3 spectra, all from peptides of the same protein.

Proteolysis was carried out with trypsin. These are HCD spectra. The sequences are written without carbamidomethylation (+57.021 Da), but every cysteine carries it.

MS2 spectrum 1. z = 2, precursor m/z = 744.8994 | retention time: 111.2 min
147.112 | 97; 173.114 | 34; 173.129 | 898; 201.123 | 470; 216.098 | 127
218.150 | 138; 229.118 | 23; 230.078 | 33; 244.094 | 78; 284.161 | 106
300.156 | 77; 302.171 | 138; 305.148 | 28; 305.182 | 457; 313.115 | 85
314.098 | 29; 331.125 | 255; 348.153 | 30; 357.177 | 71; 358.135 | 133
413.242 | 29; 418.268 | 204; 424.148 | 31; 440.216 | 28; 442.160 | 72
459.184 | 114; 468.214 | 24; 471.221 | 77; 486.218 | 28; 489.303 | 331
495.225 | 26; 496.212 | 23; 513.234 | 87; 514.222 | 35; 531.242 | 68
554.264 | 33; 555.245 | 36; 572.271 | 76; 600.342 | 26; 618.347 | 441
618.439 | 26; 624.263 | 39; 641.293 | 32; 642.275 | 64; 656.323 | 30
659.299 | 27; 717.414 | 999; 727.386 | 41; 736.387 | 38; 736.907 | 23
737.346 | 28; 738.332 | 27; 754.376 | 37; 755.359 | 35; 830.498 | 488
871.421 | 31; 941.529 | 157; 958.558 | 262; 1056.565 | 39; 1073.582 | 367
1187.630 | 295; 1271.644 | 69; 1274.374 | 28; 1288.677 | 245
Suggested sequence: SLTNDQIVEALSAK
Confidence: high
Not ruled out: none found
Assigned peaks: y1 = 147.11, a2 = 173.13, b2 = 201.12, int. TN = 216.10, y2 = 218.15, int. VE = 229.12, int. ND = 230.08, int. DQ = 244.09, b3-H2O = 284.16, int. VEA = 300.16, b3 = 302.17, y3 = 305.18, int. TND-H2O = 313.12, int. TND = 331.13, int. DQI = 357.18, int. NDQ = 358.14, int. IVEA = 413.24, y4 = 418.27, int. TNDQ = 459.18, int. NDQI = 471.22, y5 = 489.30, b5-H2O = 513.23, b5 = 531.24, y6 = 618.35, b6-H2O = 641.29, b6-NH3 = 642.28, b6 = 659.30, y7 = 717.41, parent-NH3^2+ = 736.39, b7-H2O = 754.38, b7-NH3 = 755.36, y8 = 830.50, y9-NH3 = 941.53, y9 = 958.56, y10-NH3 = 1056.57, y10 = 1073.58, y11 = 1187.63, b12 = 1271.64, y12 = 1288.68

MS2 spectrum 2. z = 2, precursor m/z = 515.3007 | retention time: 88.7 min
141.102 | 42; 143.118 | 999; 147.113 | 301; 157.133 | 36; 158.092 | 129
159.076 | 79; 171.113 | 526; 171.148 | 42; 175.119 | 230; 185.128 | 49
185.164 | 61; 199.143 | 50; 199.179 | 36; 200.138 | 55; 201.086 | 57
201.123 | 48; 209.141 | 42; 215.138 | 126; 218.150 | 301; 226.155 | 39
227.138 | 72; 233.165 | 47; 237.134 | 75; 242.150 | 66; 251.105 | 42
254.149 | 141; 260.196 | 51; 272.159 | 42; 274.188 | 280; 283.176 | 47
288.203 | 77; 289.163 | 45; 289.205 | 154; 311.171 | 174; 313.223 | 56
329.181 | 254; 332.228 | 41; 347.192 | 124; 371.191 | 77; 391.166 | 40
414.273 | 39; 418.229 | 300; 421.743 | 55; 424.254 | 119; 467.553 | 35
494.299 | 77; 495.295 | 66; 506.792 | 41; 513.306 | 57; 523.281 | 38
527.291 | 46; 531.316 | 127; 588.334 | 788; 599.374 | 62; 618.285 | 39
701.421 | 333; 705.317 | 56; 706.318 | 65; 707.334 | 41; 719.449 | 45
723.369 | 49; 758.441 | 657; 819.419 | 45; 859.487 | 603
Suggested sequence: GLTGLGLAEAK
Confidence: high
Not ruled out: none found
Assigned peaks: a2 = 143.12, y1 = 147.11, int. LA-CO = 157.13, int. TG = 159.08, b2 = 171.11, int. LA = 185.13, y2-H2O = 200.14, int. AE = 201.09, y2-NH3 = 201.12, int. LT = 215.14, y2 = 218.15, int. GLA = 242.15, b3-H2O = 254.15, b3 = 272.16, b4-H2O = 311.17, b4 = 329.18, y3 = 347.19, int. GLAE = 371.19, y4 = 418.23, b5-H2O = 424.25, parent-NH3^2+ = 506.79, y5-H2O = 513.31, y5 = 531.32, y6 = 588.33, y7 = 701.42, y8 = 758.44, y9 = 859.49

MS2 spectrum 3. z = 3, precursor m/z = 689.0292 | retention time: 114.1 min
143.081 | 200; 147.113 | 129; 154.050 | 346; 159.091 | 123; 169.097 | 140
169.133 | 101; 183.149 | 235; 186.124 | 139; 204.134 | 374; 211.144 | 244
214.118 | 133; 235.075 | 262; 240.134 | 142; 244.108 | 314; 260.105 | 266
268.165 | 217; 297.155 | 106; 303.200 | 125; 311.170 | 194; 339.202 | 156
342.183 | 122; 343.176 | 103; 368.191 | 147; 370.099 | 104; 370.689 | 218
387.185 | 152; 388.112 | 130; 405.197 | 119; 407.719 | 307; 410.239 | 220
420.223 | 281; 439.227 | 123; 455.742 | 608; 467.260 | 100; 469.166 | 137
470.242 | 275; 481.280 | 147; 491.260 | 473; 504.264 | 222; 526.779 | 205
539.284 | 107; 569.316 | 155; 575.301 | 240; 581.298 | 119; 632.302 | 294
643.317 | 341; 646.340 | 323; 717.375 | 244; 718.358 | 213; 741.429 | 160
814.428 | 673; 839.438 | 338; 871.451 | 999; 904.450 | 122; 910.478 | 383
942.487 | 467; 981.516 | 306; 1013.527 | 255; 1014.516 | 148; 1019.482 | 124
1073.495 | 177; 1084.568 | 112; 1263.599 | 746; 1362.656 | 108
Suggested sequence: WGVSAAAPVAAAAAGPAAAVEEK
Confidence: high
Not ruled out: none found
Assigned peaks: int. AA = 143.08, y1 = 147.11, Imm-W = 159.09, int. AP = 169.10, int. AAA = 214.12, int. AAP = 240.13, b2 = 244.11, int. APV = 268.17, int. AAGP = 297.16, int. AAAP = 311.17, int. AAPV = 339.20, b3 = 343.18, y3-H2O = 387.19, y3 = 405.20, y8^2+ = 407.72, int. PVAAA = 410.24, y4 = 504.26, int. PAAAVE = 539.28, y5 = 575.30, b7 = 643.32, y6 = 646.34, y7 = 717.38, y8 = 814.43, b9 = 839.44, y9 = 871.45, b10 = 910.48, y10 = 942.49, b11 = 981.52, y11 = 1013.53, y12 = 1084.57

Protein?
Large ribosomal subunit protein bL12 (rplL, Q6MJ06, Bdellovibrio bacteriovorus).

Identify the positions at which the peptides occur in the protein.
SLTNDQIVEALSAK (2-15), WGVSAAAPVAAAAAGPAAAVEEK (31-53), GLTGLGLAEAK (76-86).

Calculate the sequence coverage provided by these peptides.
Residues covered: 48; residues in the protein: 122; coverage: 39%.